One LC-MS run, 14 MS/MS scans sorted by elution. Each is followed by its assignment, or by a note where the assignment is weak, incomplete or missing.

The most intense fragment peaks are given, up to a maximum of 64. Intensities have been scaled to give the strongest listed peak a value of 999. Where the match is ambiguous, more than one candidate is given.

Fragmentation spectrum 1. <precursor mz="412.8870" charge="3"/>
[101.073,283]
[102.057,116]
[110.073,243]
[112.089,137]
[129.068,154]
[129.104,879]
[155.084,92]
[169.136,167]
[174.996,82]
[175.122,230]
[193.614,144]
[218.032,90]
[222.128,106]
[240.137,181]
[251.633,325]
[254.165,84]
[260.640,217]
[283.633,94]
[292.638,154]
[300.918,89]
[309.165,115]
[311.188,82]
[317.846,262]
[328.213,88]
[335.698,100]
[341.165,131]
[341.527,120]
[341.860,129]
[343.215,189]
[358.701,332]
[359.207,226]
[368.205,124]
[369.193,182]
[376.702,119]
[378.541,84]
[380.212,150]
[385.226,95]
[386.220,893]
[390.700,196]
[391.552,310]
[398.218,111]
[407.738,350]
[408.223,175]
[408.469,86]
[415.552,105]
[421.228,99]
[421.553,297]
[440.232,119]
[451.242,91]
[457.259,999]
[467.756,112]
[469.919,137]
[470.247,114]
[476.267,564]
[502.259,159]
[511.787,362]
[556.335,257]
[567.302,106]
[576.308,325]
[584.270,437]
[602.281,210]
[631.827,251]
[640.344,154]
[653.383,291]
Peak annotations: 175.122 y1; 386.220 y3; 193.614 y3^2; 457.259 y4; 653.383 y6; 254.165 b2; 311.188 b3; 380.212 b4; 584.270 b6; 292.638 b6^2; 341.165 b7^2; 390.700 b8^2; 369.193 y3-17; 440.232 y4-17; 283.633 b6-18^2; 391.552 precursor-64^3; 112.089 R-17 immonium
Peptide: RPGS(-h2o)M(ox)GPVAPNR
Confidence in the match: 85%
Cleavages seen: 8 of 11
Observed mass: 1235.639 Da

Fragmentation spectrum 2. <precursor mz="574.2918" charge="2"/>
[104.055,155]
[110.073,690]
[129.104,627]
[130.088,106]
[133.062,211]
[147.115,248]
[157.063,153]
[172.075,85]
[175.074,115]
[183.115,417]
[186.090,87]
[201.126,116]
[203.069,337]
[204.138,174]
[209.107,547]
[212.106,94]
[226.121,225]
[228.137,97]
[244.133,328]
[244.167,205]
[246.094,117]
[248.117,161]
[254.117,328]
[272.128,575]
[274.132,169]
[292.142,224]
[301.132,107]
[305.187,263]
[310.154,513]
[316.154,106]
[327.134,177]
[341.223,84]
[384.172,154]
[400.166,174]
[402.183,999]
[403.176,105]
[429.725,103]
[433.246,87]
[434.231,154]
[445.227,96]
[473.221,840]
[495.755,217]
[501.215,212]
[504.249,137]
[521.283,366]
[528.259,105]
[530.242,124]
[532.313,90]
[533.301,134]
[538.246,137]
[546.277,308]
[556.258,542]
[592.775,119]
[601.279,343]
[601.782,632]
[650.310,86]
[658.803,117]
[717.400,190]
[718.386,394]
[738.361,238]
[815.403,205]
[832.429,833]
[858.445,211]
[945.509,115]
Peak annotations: 147.115 y1; 305.187 y3; 434.231 y4; 533.301 y5; 718.386 y7; 832.429 y8; 945.509 y9; 203.069 b2; 316.154 b3; 129.104 y1-18; 130.088 y1-17; 201.126 y2-17; 815.403 y8-17; 175.074 a2
Peptide: SDINGQVQ(deam)SAK
Confidence in the match: 70%
Alternative assignments: SDIN(deam)GQVQSAK, 20%; SDINGQ(deam)VQSAK, 5%
Positional isomers that this scan does not fully resolve.
Observed mass: 1146.569 Da

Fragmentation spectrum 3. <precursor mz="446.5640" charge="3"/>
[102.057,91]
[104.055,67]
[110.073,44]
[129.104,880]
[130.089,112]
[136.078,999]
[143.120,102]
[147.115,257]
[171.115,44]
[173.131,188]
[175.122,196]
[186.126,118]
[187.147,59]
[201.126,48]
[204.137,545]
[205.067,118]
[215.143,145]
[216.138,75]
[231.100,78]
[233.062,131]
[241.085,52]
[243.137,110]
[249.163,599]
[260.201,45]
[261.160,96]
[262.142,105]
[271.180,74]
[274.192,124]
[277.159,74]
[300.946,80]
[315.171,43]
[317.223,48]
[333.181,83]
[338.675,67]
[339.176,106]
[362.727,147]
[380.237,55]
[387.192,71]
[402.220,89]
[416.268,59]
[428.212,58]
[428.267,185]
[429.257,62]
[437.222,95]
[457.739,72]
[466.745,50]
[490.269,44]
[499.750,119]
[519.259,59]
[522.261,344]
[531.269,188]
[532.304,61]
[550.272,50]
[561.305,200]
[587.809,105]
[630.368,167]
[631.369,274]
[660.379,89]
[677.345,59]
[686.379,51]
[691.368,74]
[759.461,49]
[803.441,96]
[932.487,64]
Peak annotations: 147.115 y1; 204.137 y2; 333.181 y3; 803.441 y7; 402.220 y7^2; 932.487 y8; 466.745 y8^2; 531.269 y9^2; 587.809 y10^2; 277.159 b2; 129.104 y1-18; 130.089 y1-17; 186.126 y2-18; 315.171 y3-18; 457.739 y8-18^2; 522.261 y9-18^2; 249.163 a2; 102.057 E immonium; 136.078 Y immonium
Peptide: YIEEGK(cam)DLEGK
Confidence in the match: 70%
Observed mass: 1336.670 Da

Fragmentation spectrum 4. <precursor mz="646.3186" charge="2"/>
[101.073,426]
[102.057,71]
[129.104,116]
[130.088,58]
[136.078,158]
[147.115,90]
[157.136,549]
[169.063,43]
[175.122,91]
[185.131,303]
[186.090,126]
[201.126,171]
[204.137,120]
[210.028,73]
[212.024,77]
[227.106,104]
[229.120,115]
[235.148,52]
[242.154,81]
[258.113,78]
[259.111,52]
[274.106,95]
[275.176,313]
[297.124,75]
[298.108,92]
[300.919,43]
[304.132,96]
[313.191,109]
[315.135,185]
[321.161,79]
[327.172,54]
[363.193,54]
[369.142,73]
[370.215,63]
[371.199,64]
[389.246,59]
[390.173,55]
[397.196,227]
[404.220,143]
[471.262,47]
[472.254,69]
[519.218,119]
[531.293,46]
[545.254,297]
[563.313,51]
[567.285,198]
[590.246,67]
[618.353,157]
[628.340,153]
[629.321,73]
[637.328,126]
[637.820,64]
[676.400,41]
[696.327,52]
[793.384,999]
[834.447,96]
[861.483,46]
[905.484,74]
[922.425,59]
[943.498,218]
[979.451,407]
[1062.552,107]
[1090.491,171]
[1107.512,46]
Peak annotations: 147.115 y1; 404.220 y3; 567.285 y4; 696.327 y5; 793.384 y6; 397.196 y6^2; 922.425 y7; 979.451 y8; 1107.512 y9; 185.131 b2; 313.191 b3; 370.215 b4; 129.104 y1-18; 130.088 y1-17; 201.126 y2-17; 1090.491 y9-17; 545.254 y9-18^2; 157.136 a2; 186.090 int QG; 227.106 int EP; 242.154 int LQ; 258.113 int E(cam)A; 297.124 int QGE-18; 315.135 int QGE; 390.173 int PEY; 519.218 int EPEY; 101.073 Q immonium; 102.057 E immonium; 136.078 Y immonium
Peptide: ALQGEPEYE(cam)AK
Confidence in the match: 45%
Observed mass: 1290.623 Da

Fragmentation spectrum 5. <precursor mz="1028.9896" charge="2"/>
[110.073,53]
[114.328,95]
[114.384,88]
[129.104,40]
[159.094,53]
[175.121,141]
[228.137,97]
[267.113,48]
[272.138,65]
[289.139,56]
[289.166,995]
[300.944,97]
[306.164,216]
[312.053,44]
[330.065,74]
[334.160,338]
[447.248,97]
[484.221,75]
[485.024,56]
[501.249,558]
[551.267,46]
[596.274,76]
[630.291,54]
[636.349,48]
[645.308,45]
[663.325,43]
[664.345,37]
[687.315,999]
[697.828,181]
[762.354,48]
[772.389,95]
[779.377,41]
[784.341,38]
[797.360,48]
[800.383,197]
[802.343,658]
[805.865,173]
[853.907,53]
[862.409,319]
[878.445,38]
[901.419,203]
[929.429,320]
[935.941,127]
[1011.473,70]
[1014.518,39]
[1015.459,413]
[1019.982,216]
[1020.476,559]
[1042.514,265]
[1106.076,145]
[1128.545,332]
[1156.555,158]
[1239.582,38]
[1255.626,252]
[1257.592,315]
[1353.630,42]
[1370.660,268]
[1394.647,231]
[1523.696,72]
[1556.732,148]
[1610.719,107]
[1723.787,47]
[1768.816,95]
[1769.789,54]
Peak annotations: 175.121 y1; 289.166 y2; 501.249 y4; 630.291 y5; 687.315 y6; 802.343 y7; 901.419 y8; 1015.459 y9; 1128.545 y10; 1257.592 y11; 1394.647 y12; 697.828 y12^2; 1523.696 y13; 762.354 y13^2; 1610.719 y14; 805.865 y14^2; 862.409 y15^2; 935.941 y16^2; 334.160 b2; 447.248 b3; 663.325 b5; 800.383 b6; 929.429 b7; 1042.514 b8; 1156.555 b9; 1255.626 b10; 1370.660 b11; 1556.732 b13; 1768.816 b15; 272.138 y2-17; 484.221 y4-17; 784.341 y7-18; 1239.582 y11-18; 797.360 y14-17^2; 645.308 b5-18; 1353.630 b11-17; 306.164 a2; 772.389 a6; 1014.518 a8; 1019.982 precursor-18^2; 1020.476 precursor-17^2; 228.137 int IN; 267.113 int EH; 110.073 H immonium; 159.094 W immonium
Peptide: WFLSEHEINVN(deam)GEPDNR
Confidence in the match: 99%
Cleavages seen: 15 of 16
Observed mass: 2055.965 Da

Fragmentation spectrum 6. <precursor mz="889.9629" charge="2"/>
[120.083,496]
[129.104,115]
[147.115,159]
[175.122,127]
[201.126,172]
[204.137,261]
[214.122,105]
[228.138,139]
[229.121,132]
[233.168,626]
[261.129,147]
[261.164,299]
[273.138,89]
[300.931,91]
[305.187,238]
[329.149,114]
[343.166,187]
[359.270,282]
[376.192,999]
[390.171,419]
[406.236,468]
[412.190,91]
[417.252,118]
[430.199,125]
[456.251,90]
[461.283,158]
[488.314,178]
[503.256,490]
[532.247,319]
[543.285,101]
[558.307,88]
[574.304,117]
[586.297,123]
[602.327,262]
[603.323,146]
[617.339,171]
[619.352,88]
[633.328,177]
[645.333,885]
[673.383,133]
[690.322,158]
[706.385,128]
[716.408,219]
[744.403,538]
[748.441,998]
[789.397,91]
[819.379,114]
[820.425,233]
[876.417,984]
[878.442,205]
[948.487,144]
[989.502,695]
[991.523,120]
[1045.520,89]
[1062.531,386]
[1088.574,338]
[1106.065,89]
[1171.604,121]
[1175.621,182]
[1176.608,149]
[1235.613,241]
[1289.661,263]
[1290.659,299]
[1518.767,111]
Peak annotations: 147.115 y1; 204.137 y2; 305.187 y3; 406.236 y4; 619.352 y6; 706.385 y7; 820.425 y8; 948.487 y9; 1062.531 y10; 1175.621 y11; 1289.661 y12; 645.333 y12^2; 261.164 b2; 376.192 b3; 603.323 b5; 716.408 b6; 129.104 y1-18; 602.327 y6-17; 586.297 b5-17; 233.168 a2; 343.166 int DIN; 456.251 int IDIN; 120.083 F immonium; 1290.659 y12 isotope
Peptide: FIDINLNQNSNVTTGK at M+1
Confidence in the match: 65%
Alternative assignments: FIDIN(deam)LNQNSNVTTGK, 10%; FIDINLN(deam)QNSNVTTGK, 10%
Observed mass: 1777.911 Da (M+1 peak)

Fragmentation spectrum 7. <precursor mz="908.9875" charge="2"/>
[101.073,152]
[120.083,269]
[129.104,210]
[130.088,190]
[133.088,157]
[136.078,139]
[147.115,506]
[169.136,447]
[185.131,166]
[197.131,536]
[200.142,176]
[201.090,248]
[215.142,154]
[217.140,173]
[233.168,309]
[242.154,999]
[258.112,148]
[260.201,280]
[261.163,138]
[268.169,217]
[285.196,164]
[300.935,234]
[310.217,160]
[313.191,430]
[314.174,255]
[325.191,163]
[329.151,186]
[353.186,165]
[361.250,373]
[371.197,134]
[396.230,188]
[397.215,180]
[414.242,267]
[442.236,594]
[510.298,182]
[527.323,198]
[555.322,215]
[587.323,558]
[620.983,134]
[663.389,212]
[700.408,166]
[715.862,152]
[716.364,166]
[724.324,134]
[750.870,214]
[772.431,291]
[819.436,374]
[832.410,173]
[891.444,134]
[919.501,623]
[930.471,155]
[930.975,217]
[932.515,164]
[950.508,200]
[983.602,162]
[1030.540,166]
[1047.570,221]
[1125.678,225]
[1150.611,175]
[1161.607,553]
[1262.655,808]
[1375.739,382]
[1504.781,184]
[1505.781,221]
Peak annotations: 147.115 y1; 260.201 y2; 361.250 y3; 772.431 y7; 919.501 y8; 1047.570 y9; 1161.607 y10; 1262.655 y11; 1375.739 y12; 1504.781 y13; 242.154 b3; 313.191 b4; 442.236 b5; 555.322 b6; 129.104 y1-18; 130.088 y1-17; 1030.540 y9-17; 101.073 a2; 285.196 a4; 414.242 a5; 527.323 a6; 185.131 int AL; 197.131 int LT-18; 201.090 int AE; 215.142 int LT; 314.174 int LAE; 120.083 F immonium; 1505.781 y13 isotope
Peptide: GALAELTNQFD(-h2o)SNLTIK
Confidence in the match: 55%
Alternative assignments: GALAELTNQFDS(-h2o)NLTIK, 30%
Positional isomers that this scan does not fully resolve.
Observed mass: 1815.960 Da

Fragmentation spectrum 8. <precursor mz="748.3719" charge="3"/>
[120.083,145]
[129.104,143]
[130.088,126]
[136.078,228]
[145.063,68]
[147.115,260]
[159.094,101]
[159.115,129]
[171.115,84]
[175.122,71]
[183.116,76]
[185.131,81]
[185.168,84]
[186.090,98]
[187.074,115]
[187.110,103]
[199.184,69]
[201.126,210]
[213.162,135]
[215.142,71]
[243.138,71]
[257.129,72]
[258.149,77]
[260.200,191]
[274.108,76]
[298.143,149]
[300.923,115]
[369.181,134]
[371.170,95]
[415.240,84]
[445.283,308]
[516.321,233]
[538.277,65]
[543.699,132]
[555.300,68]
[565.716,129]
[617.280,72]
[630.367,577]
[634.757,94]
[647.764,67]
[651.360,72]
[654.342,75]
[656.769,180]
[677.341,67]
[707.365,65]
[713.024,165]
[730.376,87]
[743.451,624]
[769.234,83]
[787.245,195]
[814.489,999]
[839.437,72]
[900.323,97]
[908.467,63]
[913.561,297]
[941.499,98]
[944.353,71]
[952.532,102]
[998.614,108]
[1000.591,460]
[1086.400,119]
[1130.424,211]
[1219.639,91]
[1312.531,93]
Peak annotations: 147.115 y1; 260.200 y2; 445.283 y4; 516.321 y5; 630.367 y6; 743.451 y7; 814.489 y8; 913.561 y9; 1000.591 y10; 145.063 b2; 274.108 b3; 944.353 b9; 1130.424 b11; 129.104 y1-18; 130.088 y1-17; 1312.531 b13-18; 159.115 int SV-28; 171.115 int VA; 183.116 int IS-18; 185.131 int IA; 186.090 int NA; 187.074 int GE; 187.110 int SV; 201.126 int IS; 215.142 int TI; 257.129 int AGQ; 258.149 int SVA; 371.170 int NAGQ
Peptide: SGETEDSTIADISVALNAGQIK with an aluminium ion in place of three protons (+23.958 Da); the site is not settled
Confidence in the match: 90%
Observed mass: 2242.094 Da

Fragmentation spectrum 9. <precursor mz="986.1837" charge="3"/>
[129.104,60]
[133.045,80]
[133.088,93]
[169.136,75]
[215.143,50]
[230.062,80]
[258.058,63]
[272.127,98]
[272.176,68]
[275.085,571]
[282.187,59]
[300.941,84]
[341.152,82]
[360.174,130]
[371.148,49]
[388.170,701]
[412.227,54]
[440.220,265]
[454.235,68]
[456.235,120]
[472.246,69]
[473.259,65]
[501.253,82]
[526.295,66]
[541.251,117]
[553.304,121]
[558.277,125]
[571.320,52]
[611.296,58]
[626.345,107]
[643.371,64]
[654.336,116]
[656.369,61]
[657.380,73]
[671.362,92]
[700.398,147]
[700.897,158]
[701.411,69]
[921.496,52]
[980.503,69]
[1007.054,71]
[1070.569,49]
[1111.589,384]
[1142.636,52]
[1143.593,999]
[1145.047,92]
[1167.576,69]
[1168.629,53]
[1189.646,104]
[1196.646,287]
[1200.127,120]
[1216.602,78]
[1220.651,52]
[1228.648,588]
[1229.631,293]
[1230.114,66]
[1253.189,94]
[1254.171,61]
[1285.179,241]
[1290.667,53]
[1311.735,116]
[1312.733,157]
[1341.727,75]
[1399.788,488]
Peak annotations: 1216.602 y10; 1143.593 y20^2; 1200.127 y21^2; 1228.648 y22^2; 1285.179 y23^2; 1341.727 y24^2; 275.085 b2; 388.170 b3; 501.253 b4; 558.277 b5; 671.362 b6; 1111.589 y20-64^2; 1196.646 y22-64^2; 1253.189 y23-64^2; 258.058 b2-17; 541.251 b5-17; 654.336 b6-17; 133.045 a1; 360.174 a3; 473.259 a4; 643.371 a6; 980.503 precursor-17^3
Peptide: C(cam)NLLGLPVITATQMLDSM(ox)QNNPRPTR
Confidence in the match: 30%
Alternative assignments: C(cam)NLLGLPVITATQM(ox)LDSMQNNPRPTR, 5%
Positional isomers that this scan does not fully resolve.
Observed mass: 2955.529 Da

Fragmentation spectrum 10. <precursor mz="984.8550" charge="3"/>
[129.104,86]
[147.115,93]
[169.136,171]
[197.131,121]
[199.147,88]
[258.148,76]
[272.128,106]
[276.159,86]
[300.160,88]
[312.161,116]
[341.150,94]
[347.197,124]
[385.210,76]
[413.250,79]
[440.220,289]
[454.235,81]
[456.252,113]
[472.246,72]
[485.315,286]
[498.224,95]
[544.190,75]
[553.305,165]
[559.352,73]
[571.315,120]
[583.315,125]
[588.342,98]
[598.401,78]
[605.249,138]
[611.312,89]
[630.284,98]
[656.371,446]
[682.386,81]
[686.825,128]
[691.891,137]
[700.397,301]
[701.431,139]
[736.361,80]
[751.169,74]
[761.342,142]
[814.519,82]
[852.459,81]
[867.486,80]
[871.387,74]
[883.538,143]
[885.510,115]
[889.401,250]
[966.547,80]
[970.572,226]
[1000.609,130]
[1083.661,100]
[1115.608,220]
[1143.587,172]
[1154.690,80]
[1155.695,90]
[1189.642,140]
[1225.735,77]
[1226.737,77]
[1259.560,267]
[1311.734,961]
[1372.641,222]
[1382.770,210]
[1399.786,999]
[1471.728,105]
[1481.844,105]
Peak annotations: 147.115 y1; 276.159 y2; 347.197 y3; 588.342 y5; 701.431 y6; 814.519 y7; 1115.608 y10; 1311.734 y12; 656.371 y12^2; 1382.770 y13; 691.891 y13^2; 1481.844 y14; 605.249 b6; 761.342 b8; 889.401 b9; 1259.560 b13; 1372.641 b14; 129.104 y1-18; 258.148 y2-18; 571.315 y5-17; 871.387 b9-18; 169.136 int PV-28; 197.131 int PV; 199.147 int VV; 272.128 int VDG; 300.160 int GEI; 312.161 int PVD; 498.224 int PVDGE; 583.315 int PTN(deam)GIV; 611.312 int PVDGEI
Peptide: MMGEGVGVQPTN(deam)GIVVAPVDGEIIQIAEK
Confidence in the match: 90%
Cleavages seen: 15 of 28
Observed mass: 2951.543 Da

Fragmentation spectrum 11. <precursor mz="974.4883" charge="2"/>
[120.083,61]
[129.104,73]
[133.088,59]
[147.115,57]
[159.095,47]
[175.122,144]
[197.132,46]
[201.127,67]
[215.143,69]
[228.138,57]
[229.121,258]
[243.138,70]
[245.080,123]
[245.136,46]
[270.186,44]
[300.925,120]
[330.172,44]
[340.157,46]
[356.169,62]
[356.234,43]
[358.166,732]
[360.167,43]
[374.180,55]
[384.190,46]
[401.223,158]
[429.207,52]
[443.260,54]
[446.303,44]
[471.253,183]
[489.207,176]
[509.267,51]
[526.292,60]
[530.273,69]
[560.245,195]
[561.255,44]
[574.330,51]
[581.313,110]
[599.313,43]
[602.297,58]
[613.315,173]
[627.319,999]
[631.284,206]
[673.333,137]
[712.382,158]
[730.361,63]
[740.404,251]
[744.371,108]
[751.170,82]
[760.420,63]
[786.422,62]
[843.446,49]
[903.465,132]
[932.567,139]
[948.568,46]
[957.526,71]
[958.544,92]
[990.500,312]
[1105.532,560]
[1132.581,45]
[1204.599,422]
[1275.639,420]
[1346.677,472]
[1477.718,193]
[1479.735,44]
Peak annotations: 175.122 y1; 401.223 y3; 627.319 y5; 740.404 y6; 903.465 y7; 990.500 y8; 1105.532 y9; 1204.599 y10; 1275.639 y11; 1346.677 y12; 1477.718 y13; 229.121 b2; 358.166 b3; 471.253 b4; 602.297 b5; 673.333 b6; 744.371 b7; 843.446 b8; 384.190 y3-17; 730.361 y13-18^2; 340.157 b3-18; 201.127 a2; 330.172 a3; 443.260 a4; 215.143 int EL-28; 243.138 int EL; 245.080 int DE; 245.136 int LM; 356.169 int ELM-18; 374.180 int ELM; 489.207 int DELM
Peptide: IDELMAAVDSYIPT(fo)PER
Confidence in the match: 90%
Cleavages seen: 13 of 16
Observed mass: 1946.962 Da

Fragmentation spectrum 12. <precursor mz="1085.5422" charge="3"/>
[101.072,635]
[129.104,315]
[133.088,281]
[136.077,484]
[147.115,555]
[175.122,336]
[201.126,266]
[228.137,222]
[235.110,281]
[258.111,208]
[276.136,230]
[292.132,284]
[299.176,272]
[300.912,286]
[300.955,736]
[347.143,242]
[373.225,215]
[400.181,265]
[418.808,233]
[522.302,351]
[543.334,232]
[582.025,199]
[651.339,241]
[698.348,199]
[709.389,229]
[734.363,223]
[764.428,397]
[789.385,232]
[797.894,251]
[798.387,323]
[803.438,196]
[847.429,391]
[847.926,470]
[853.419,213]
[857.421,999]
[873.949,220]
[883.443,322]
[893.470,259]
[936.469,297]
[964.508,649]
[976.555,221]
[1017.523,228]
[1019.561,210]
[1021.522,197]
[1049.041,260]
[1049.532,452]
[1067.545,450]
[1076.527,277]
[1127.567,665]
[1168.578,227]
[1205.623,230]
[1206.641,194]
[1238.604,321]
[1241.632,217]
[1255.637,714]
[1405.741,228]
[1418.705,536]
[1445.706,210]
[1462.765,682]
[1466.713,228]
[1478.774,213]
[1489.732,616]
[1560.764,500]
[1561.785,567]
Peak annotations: 147.115 y1; 522.302 y4; 651.339 y5; 764.428 y6; 893.470 y7; 964.508 y8; 1127.567 y9; 1255.637 y10; 1418.705 y11; 1489.732 y12; 1560.764 y13; 347.143 b3; 698.348 b13^2; 1466.713 b14; 798.387 b15^2; 847.926 b16^2; 883.443 b17^2; 129.104 y1-18; 1238.604 y10-17; 789.385 b15-18^2; 228.137 int GVA; 299.176 int GVAA; 101.072 Q immonium; 136.077 Y immonium
Peptide: MSQLTDQVHQGVAAQ(deam)VAAYQYAELEDLFK
Confidence in the match: 65%
Alternative assignments: MSQLTDQVHQGVAAQVAAYQYAELEDLFK at M+1, 15%; MSQLTDQ(deam)VHQGVAAQVAAYQYAELEDLFK, 5%; MSQLTDQVHQ(deam)GVAAQVAAYQYAELEDLFK, 5%
Observed mass: 3253.605 Da

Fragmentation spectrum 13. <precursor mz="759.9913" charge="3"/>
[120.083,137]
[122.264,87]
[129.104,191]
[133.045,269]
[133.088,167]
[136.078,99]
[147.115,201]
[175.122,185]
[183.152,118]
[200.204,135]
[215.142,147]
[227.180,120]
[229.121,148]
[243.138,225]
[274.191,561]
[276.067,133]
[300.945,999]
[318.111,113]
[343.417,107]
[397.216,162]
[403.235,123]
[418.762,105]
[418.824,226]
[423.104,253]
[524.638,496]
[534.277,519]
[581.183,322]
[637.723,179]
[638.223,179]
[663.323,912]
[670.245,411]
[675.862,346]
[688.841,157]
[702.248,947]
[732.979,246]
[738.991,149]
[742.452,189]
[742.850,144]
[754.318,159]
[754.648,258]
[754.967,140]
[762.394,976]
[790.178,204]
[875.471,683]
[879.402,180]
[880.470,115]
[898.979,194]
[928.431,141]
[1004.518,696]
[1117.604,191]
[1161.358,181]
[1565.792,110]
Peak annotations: 175.122 y1; 274.191 y2; 403.235 y3; 534.277 y4; 663.323 y5; 762.394 y6; 875.471 y7; 1004.518 y8; 1117.604 y9; 928.431 y15^2; 276.067 b2; 423.104 b3; 790.178 b6; 1161.358 b9; 133.045 a1; 754.318 precursor-17^3; 215.142 int EL-28; 227.180 int LL; 229.121 int VE; 243.138 int EL; 754.648 precursor-17^3 isotope
Peptide: C(cam)DM(ox)VDDEELLELVEMEVR + a calcium ion in place of two protons (+37.947 Da) (site open)
Confidence in the match: 90%
Observed mass: 2276.952 Da

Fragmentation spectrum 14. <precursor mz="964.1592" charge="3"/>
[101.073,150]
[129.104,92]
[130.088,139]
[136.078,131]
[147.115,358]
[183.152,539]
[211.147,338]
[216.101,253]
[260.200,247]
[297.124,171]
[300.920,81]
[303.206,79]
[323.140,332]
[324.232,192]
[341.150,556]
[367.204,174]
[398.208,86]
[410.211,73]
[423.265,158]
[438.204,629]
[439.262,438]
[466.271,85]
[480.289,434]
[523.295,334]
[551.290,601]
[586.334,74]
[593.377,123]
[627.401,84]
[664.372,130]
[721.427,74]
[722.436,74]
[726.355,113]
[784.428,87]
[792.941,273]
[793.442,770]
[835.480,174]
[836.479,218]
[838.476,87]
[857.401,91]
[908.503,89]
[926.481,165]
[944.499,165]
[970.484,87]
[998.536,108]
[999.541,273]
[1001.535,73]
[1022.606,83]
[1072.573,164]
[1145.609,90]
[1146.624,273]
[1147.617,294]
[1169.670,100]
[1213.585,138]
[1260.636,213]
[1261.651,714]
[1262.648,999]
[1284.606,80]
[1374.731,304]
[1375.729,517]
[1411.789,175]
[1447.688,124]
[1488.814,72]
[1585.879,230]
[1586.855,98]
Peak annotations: 147.115 y1; 303.206 y3; 466.271 y4; 726.355 y6; 857.401 y7; 970.484 y8; 1213.585 y10; 1284.606 y11; 1447.688 y12; 586.334 b6; 944.499 b10; 129.104 y1-18; 130.088 y1-17; 926.481 b10-18; 1586.855 b16-18; 101.073 Q immonium; 136.078 Y immonium
Peptide: ISVQGTGMGIPSISIYANELMMEYGVK at M+2
Confidence in the match: 90%
Cleavages seen: 11 of 26
Observed mass: 2889.456 Da (M+2 peak)

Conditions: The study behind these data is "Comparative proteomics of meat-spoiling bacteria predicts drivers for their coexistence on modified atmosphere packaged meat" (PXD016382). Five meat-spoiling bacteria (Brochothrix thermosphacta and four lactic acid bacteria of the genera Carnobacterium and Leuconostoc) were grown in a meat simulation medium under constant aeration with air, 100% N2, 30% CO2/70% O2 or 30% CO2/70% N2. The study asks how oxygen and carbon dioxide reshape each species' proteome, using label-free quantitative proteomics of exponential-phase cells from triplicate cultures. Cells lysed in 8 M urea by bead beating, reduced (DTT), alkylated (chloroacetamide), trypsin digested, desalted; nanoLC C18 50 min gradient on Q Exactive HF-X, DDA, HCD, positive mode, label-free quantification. The sample: material: bacterial cells; medium: meat simulation medium; time: exponential growth phase. Cleaved with trypsin. The mass spectrometer used was Q Exactive HF-X, with HCD as the fragmentation method.